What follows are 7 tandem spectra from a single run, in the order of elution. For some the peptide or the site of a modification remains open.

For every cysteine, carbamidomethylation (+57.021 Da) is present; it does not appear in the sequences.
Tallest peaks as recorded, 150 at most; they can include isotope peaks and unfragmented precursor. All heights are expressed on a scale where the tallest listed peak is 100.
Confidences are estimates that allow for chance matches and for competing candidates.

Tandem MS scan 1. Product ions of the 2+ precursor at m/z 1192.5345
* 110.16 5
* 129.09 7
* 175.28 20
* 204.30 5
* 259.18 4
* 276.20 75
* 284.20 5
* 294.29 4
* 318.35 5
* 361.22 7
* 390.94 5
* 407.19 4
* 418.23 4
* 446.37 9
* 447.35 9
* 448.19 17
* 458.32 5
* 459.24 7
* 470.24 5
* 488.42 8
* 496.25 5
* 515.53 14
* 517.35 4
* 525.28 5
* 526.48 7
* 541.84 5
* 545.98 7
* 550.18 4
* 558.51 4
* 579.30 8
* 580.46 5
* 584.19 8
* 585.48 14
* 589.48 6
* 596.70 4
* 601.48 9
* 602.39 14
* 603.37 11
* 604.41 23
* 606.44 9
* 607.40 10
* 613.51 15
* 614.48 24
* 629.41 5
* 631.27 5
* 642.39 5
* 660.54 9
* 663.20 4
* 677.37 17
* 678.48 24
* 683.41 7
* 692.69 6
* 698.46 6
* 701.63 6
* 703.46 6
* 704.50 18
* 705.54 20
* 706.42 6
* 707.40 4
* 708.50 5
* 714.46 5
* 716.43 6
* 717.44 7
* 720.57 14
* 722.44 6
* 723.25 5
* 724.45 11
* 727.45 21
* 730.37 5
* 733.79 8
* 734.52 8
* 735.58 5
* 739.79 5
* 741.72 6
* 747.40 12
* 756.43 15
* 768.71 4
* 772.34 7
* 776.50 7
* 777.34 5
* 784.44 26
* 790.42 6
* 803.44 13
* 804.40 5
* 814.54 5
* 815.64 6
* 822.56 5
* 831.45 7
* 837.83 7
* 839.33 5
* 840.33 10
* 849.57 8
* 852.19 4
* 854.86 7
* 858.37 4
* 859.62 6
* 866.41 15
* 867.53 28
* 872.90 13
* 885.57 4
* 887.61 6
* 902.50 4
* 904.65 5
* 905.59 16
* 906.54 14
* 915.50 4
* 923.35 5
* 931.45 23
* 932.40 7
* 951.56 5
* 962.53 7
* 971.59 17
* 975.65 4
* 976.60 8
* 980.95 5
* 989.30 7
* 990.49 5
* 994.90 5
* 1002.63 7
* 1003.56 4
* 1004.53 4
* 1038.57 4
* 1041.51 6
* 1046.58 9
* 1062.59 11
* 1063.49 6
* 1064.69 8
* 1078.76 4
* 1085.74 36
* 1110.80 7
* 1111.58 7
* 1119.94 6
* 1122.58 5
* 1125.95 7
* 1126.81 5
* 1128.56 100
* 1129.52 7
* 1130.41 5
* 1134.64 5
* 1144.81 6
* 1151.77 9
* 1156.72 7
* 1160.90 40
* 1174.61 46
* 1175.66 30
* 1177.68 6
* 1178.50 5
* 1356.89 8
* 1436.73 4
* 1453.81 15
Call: VLM[Oxidation]TDAHM[Oxidation]PPHQQGSHHGDTR (prob. 99%)
Modified residues: oxidation on M3 and oxidation on M8; Backbone bonds with an ion: 10 of 20
Labelled peaks:
m/z 110.16: Imm-H
m/z 175.28: y1
m/z 259.18: y2-NH3
m/z 276.20: y2
m/z 448.19: y4
m/z 585.48: y5
m/z 629.41: b6-H2O
m/z 722.44: y6
m/z 727.45: y13^2+
m/z 756.43: a7
m/z 784.44: b7
m/z 866.41: y8
m/z 931.45: b8
m/z 932.40: b8 13C
m/z 1122.58: y10
m/z 1356.89: y12
m/z 1436.73: y13-NH3
m/z 1453.81: y13

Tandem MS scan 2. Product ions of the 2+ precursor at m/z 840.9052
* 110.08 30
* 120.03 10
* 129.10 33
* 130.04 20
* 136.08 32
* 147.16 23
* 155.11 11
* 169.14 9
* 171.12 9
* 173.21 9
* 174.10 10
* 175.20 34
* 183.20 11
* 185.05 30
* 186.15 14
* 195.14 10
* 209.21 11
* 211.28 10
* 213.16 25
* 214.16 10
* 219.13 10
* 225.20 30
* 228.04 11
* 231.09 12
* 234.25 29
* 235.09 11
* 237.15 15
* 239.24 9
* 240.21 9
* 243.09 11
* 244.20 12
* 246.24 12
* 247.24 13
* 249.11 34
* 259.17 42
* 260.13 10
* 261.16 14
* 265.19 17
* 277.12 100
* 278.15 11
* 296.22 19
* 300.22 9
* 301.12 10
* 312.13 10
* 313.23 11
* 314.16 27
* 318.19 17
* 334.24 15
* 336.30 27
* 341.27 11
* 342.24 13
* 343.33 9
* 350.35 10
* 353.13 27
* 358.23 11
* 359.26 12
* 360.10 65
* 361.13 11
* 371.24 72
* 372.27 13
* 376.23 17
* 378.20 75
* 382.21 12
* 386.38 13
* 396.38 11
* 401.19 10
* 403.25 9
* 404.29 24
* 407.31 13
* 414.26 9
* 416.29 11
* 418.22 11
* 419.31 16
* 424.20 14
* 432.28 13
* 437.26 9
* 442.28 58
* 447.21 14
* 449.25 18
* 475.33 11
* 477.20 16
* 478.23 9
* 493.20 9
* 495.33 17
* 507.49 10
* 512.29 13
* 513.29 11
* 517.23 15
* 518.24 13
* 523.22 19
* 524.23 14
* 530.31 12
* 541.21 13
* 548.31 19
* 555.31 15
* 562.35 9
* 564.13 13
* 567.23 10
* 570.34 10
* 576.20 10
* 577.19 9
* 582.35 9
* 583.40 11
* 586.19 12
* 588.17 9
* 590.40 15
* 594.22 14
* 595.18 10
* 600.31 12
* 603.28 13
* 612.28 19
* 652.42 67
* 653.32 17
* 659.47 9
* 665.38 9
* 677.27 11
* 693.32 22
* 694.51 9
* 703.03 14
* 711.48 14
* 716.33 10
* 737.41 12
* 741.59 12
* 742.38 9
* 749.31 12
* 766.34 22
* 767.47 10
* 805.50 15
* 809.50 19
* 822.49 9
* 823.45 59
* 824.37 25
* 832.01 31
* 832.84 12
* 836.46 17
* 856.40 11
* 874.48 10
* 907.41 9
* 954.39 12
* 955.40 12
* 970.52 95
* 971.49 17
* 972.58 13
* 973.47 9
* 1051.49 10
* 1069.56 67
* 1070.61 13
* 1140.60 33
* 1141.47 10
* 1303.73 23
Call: M[Oxidation]ETYAVFGNPIAHSK (prob. 99%)
Modified residues: oxidation on M1; Backbone bonds with an ion: 12 of 14
Labelled peaks:
m/z 110.08: Imm-H
m/z 129.10: y1-H2O
m/z 136.08: Imm-Y
m/z 147.16: y1
m/z 234.25: y2
m/z 249.11: a2
m/z 259.17: b2-H2O
m/z 277.12: b2
m/z 360.10: b3-H2O
m/z 361.13: b3-H2O 13C
m/z 371.24: y3
m/z 372.27: y3 13C
m/z 378.20: b3
m/z 442.28: y4
m/z 523.22: b4-H2O
m/z 541.21: b4
m/z 555.31: y5
m/z 594.22: b5-H2O
m/z 612.28: b5
m/z 652.42: y6
m/z 653.32: y6 13C
m/z 693.32: b6-H2O
m/z 694.51: b6-H2O 13C
m/z 805.50: y8-H2O
m/z 823.45: y8
m/z 824.37: y8 13C
m/z 832.01: parent-H2O^2+
m/z 970.52: y9
m/z 971.49: y9 13C
m/z 1069.56: y10
m/z 1070.61: y10 13C
m/z 1140.60: y11
m/z 1141.47: y11 13C
m/z 1303.73: y12

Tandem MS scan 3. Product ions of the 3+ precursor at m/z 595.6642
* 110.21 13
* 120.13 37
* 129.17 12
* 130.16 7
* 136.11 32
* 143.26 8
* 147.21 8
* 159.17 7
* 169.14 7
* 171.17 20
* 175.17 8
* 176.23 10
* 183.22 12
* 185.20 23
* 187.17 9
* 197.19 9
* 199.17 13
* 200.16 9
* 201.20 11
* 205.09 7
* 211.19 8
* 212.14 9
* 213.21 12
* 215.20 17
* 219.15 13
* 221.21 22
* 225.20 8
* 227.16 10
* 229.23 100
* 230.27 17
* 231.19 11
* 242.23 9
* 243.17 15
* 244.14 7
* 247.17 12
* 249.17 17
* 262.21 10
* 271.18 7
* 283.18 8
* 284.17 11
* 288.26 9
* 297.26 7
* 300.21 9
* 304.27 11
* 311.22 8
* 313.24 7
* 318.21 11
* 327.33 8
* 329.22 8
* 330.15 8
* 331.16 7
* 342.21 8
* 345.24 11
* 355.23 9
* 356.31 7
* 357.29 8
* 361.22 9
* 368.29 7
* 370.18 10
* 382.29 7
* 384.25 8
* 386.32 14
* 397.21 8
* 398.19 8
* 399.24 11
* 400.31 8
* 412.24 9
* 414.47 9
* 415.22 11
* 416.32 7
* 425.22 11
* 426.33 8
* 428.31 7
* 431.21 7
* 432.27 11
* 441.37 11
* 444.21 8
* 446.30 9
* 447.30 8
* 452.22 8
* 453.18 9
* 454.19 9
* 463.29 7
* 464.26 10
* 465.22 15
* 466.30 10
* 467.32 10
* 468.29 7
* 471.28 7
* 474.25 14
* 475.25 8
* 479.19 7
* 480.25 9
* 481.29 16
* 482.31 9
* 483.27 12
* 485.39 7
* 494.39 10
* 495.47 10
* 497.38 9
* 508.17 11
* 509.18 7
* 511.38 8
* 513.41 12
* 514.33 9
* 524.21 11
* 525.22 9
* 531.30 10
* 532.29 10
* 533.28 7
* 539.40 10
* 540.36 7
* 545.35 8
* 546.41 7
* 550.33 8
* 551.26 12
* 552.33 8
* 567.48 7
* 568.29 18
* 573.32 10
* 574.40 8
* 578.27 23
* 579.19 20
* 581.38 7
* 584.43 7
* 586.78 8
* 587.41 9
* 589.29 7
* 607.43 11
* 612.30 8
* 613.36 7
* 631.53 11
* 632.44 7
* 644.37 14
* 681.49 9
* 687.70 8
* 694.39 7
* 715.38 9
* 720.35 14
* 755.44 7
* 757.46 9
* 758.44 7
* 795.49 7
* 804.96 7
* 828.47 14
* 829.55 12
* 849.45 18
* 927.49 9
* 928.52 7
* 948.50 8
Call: IVNM[Oxidation]VALAVVEAQTTPL (prob. 90%)
Modified residues: oxidation on M4; Backbone bonds with an ion: 11 of 16
Labelled peaks:
m/z 185.20: a2
m/z 211.19: y2-H2O
m/z 213.21: b2
m/z 229.23: y2
m/z 327.33: b3
m/z 330.15: y3
m/z 431.21: y4
m/z 464.26: b9^2+
m/z 474.25: b4
m/z 573.32: b5
m/z 644.37: b6
m/z 757.46: b7
m/z 828.47: b8
m/z 927.49: b9

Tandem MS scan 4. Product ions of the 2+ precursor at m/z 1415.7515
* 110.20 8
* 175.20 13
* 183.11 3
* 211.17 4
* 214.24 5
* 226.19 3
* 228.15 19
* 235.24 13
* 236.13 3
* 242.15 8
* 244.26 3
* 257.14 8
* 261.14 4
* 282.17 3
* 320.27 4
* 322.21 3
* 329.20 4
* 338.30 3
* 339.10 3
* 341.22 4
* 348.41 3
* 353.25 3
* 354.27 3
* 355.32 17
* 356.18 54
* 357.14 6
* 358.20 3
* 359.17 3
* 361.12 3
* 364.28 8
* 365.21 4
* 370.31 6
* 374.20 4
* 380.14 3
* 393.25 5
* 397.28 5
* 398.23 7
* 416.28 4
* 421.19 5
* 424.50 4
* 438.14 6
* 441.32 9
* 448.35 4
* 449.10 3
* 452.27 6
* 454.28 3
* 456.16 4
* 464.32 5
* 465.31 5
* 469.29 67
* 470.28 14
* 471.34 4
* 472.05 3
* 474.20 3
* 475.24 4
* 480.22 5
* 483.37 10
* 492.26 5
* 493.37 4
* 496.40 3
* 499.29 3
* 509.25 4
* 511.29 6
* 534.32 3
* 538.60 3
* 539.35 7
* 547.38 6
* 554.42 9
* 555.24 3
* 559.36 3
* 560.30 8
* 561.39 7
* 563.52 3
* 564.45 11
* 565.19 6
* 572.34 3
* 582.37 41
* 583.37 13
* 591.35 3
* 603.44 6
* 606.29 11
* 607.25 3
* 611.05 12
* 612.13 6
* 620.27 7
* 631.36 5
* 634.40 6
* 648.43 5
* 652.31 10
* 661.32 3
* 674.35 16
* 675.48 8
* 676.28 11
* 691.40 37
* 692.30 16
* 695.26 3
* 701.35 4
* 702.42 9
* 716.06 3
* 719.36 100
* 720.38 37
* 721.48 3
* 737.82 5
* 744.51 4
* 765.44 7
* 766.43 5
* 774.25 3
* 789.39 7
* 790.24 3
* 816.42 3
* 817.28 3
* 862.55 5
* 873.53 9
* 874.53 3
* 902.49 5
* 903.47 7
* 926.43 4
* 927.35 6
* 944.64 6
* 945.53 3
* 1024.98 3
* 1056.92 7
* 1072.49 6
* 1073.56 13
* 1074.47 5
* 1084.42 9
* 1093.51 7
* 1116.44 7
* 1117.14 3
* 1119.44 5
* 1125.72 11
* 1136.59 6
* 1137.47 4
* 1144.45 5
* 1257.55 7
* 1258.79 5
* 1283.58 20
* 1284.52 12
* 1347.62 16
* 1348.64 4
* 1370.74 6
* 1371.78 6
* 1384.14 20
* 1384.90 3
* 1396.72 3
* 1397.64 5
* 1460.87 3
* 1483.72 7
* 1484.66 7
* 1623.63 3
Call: VQQLIHPGAEALLLPNPISVEMSAM[Oxidation]R (prob. 70%); else VQQLIHPGAEALLLPNPISVEM[Oxidation]SAMR (prob. 25%)
Labelled peaks under the best match:
m/z 175.20: y1
m/z 211.17: b2-NH3
m/z 228.15: b2
m/z 322.21: y2
m/z 356.18: b3
m/z 357.14: b3 13C
m/z 393.25: y3
m/z 441.32: a4
m/z 452.27: b4-NH3
m/z 469.29: b4
m/z 470.28: b4 13C
m/z 480.22: y4
m/z 554.42: a5
m/z 564.45: b5-H2O
m/z 582.37: b5
m/z 583.37: b5 13C
m/z 691.40: a6
m/z 701.35: b6-H2O
m/z 702.42: b6-NH3
m/z 719.36: b6
m/z 720.38: b6 13C
m/z 816.42: b7
m/z 873.53: b8
m/z 874.53: b8 13C
m/z 1073.56: b10
m/z 1074.47: b10 13C
m/z 1136.59: y10
m/z 1137.47: y10 13C
m/z 1347.62: y12
m/z 1348.64: y12 13C
m/z 1370.74: b13
m/z 1371.78: b13 13C

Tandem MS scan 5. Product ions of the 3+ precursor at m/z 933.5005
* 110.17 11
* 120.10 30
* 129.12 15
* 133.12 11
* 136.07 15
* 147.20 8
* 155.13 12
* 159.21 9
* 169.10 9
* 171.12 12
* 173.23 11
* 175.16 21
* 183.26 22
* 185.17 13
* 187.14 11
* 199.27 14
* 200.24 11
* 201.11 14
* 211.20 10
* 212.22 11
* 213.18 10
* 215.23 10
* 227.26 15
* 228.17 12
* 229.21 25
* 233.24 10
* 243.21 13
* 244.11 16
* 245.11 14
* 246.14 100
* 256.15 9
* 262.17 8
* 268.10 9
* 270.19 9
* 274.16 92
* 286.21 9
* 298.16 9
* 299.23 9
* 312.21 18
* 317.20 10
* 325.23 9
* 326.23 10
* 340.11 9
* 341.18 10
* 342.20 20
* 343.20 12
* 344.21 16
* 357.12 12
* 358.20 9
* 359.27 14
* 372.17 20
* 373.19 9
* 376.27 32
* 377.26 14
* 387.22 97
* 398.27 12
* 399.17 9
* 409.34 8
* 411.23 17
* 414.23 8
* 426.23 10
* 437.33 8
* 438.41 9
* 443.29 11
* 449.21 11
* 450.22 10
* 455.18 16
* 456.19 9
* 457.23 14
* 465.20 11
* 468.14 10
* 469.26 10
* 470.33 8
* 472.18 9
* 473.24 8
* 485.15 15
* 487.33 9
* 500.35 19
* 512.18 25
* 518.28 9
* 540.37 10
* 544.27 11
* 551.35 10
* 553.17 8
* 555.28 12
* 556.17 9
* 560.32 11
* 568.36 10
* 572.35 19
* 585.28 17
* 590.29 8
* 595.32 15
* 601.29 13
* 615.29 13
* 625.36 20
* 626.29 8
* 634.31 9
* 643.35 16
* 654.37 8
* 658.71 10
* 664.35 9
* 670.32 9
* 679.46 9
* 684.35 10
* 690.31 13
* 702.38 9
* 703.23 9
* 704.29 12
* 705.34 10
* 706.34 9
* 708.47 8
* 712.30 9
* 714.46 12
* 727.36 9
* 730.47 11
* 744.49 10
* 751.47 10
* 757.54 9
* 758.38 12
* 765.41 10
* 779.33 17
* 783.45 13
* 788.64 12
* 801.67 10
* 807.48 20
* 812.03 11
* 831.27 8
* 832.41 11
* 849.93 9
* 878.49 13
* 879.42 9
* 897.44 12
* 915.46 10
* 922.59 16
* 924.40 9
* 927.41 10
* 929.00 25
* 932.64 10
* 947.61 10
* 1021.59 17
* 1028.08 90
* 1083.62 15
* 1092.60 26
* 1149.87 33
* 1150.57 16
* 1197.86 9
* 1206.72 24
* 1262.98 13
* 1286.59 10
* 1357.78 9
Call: CLLLDEPTSALDIAHQVDVLALVHR (prob. 99%)
Modified residues: only the fixed ones; Backbone bonds with an ion: 15 of 24
Labelled peaks:
m/z 110.17: Imm-H
m/z 175.16: y1
m/z 246.14: a2
m/z 256.15: b2-H2O
m/z 274.16: b2
m/z 312.21: y2
m/z 359.27: a3
m/z 387.22: b3
m/z 411.23: y3
m/z 500.35: b4
m/z 595.32: y5
m/z 615.29: b5
m/z 679.46: y12^2+
m/z 708.47: y6
m/z 807.48: y7
m/z 922.59: y8
m/z 929.00: y17^2+
m/z 1021.59: y9
m/z 1028.08: y19^2+
m/z 1092.60: y20^2+
m/z 1149.87: y10 or y21^2+
m/z 1206.72: y22^2+
m/z 1357.78: y12

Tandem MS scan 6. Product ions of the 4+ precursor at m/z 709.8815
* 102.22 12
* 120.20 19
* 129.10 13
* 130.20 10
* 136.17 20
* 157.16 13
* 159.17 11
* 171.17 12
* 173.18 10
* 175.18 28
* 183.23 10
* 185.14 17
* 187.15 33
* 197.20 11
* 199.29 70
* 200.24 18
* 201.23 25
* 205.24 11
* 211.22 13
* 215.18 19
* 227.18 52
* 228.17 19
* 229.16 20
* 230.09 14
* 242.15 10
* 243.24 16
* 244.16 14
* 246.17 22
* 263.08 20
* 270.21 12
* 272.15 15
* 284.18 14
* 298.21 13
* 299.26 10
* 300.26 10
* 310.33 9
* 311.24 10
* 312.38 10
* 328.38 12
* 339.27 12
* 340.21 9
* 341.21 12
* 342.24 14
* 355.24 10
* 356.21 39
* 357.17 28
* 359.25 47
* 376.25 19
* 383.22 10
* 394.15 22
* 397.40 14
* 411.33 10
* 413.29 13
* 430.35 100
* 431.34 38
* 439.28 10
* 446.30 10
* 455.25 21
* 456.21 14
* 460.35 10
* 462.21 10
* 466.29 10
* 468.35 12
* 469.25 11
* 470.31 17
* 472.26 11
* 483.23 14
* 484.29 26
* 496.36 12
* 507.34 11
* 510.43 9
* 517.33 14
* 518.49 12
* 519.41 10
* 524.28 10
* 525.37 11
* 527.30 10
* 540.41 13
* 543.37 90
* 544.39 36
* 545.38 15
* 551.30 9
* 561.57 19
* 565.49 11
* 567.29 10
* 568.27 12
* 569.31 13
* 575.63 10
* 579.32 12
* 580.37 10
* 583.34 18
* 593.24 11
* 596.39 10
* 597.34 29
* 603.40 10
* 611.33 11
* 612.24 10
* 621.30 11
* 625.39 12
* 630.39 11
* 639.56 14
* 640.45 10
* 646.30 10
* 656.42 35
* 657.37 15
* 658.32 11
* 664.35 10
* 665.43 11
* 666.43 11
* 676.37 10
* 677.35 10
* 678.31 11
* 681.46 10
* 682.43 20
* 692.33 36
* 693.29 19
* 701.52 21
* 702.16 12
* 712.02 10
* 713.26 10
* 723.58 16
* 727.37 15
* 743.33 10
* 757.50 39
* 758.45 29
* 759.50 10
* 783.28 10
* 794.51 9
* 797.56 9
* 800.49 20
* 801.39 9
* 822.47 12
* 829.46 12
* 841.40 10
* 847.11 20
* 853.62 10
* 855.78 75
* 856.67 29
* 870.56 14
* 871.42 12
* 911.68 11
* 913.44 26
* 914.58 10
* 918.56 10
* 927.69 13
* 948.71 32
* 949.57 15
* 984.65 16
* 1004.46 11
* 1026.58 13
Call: IIEVQGTAEGEPFSHEELLTLLALAR (prob. 99%)
Modified residues: none; Backbone bonds with an ion: 14 of 25
Labelled peaks:
m/z 157.16: y1-H2O
m/z 175.18: y1
m/z 199.29: a2
m/z 227.18: b2
m/z 246.17: y2
m/z 356.21: b3
m/z 359.25: y3
m/z 430.35: y4
m/z 431.34: y4 13C
m/z 455.25: b4
m/z 525.37: y5-H2O
m/z 543.37: y5
m/z 544.39: y5 13C
m/z 583.34: b5
m/z 656.42: y6
m/z 657.37: y6 13C
m/z 757.50: y7
m/z 855.78: y15^2+
m/z 870.56: y8
m/z 948.71: y17^2+

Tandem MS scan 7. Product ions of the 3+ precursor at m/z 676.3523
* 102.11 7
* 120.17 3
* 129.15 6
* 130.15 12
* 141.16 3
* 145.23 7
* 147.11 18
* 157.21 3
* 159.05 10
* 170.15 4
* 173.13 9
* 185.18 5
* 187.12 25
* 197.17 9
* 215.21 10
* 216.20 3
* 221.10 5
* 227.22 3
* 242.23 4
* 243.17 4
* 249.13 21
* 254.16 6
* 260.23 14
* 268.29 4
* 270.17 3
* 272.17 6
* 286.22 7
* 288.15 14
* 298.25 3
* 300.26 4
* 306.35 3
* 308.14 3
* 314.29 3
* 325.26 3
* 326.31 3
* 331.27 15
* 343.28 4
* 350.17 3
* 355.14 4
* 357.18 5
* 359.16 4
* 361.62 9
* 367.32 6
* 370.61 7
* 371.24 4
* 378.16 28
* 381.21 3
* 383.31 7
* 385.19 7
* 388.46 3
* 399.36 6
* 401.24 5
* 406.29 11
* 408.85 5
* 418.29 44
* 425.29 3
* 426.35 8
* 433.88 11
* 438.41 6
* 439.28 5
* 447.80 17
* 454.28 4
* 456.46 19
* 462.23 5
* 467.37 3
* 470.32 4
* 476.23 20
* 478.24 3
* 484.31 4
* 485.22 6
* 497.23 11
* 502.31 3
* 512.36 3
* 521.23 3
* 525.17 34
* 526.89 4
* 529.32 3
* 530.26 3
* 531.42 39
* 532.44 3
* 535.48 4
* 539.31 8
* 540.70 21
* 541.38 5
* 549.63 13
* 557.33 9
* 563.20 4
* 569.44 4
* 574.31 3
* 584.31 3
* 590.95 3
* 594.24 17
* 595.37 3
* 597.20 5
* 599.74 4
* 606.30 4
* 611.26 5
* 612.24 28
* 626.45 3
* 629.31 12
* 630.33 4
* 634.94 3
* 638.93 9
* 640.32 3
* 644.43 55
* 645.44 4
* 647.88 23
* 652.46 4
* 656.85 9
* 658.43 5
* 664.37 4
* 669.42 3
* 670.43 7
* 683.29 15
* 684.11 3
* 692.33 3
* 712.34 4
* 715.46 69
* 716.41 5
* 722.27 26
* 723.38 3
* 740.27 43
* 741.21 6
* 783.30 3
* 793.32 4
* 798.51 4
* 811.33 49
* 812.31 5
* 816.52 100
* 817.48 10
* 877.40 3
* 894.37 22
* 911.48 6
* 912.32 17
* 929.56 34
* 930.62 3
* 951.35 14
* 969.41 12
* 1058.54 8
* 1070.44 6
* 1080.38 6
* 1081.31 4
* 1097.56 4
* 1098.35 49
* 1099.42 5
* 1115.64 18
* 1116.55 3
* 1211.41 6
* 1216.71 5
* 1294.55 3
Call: [Gln->pyro-Glu]-QHEFSQATGELTALLSAIK (prob. 99%)
Modified residues: cyclisation to pyroglutamate on the N-terminus; Backbone bonds with an ion: 17 of 18
Labelled peaks:
m/z 120.17: Imm-F
m/z 130.15: y1-NH3
m/z 147.11: y1
m/z 221.10: a2
m/z 242.23: y2-H2O
m/z 249.13: b2
m/z 260.23: y2
m/z 331.27: y3
m/z 350.17: a3
m/z 378.16: b3
m/z 406.29: b7^2+
m/z 418.29: y4
m/z 456.46: y9-H2O^2+ or b8^2+
m/z 476.23: b9-H2O^2+
m/z 485.22: b9^2+
m/z 497.23: a4
m/z 525.17: b4
m/z 531.42: y5
m/z 532.44: y5 13C
m/z 540.70: b10-H2O^2+
m/z 594.24: b5-H2O
m/z 595.37: b5-H2O 13C
m/z 606.30: b11^2+
m/z 612.24: b5
m/z 626.45: y6-H2O
m/z 644.43: y6
m/z 645.44: y6 13C
m/z 647.88: b12-H2O^2+
m/z 656.85: b12^2+
m/z 683.29: b13-H2O^2+
m/z 692.33: b13^2+
m/z 715.46: y7
m/z 716.41: y7 13C
m/z 722.27: b6-H2O
m/z 723.38: b6-H2O 13C
m/z 740.27: b6
m/z 741.21: b6 13C
m/z 793.32: b7-H2O
m/z 798.51: y8-H2O
m/z 811.33: b7
m/z 812.31: b7 13C
m/z 816.52: y8
m/z 817.48: y8 13C
m/z 894.37: b8-H2O
m/z 912.32: b8
m/z 929.56: y9
m/z 930.62: y9 13C
m/z 951.35: b9-H2O
m/z 969.41: b9
m/z 1098.35: b10
m/z 1099.42: b10 13C
m/z 1115.64: y11
m/z 1116.55: y11 13C
m/z 1216.71: y12

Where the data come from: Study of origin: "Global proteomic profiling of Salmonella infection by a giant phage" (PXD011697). Sample details: organism: Salmonella enterica serovar Typhimurium; material: cells; medium: M9CA medium with glucose. The digesting enzyme was trypsin. These spectra were measured on Orbitrap Fusion Lumos. Expect fragment mass errors of up to 0.5 m/z.